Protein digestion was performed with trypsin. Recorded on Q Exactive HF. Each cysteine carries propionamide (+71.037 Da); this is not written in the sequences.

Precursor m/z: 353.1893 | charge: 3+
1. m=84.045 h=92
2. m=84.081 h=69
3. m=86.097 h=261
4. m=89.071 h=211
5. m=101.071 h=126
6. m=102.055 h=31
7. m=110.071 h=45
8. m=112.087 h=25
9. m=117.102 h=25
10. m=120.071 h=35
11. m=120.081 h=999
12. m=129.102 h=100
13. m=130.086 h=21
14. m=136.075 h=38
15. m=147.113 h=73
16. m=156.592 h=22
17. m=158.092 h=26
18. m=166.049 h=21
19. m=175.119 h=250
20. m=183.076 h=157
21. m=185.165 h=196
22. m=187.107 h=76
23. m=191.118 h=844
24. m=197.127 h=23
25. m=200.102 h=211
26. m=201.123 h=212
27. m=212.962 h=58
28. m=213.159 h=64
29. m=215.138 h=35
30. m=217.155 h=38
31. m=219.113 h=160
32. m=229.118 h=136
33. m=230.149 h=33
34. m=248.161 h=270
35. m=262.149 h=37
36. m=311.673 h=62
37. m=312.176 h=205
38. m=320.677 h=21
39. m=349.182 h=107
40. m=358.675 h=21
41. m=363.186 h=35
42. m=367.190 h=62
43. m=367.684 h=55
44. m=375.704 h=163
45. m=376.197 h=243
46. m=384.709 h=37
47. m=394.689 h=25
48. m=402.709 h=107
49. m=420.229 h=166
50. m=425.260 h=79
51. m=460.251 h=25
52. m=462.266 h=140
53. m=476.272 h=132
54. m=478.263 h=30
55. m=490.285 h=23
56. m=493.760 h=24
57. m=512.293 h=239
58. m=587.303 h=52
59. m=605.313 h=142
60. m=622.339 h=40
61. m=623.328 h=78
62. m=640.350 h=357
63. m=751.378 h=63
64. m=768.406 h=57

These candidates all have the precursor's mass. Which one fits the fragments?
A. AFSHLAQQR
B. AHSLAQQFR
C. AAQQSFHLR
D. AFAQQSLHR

Best fit: D

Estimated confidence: 99%
Assignments:
84.045  Q-17 immonium
86.097  L/I immonium
101.071  Q immonium
110.071  H immonium
112.087  R-17 immonium
120.081  F immonium
156.592  y2^2
158.092  y1-17
175.119  y1
191.118  a2
200.102  int AQ
201.123  int SL
219.113  b2
311.673  y5-18^2
312.176  y2
320.677  y5^2
375.704  y6-18^2
376.197  y6-17^2
384.709  y6^2
420.229  y7^2
425.260  y3
493.760  y8^2
512.293  y4
622.339  y5-18
623.328  y5-17
640.350  y5
751.378  y6-17
768.406  y6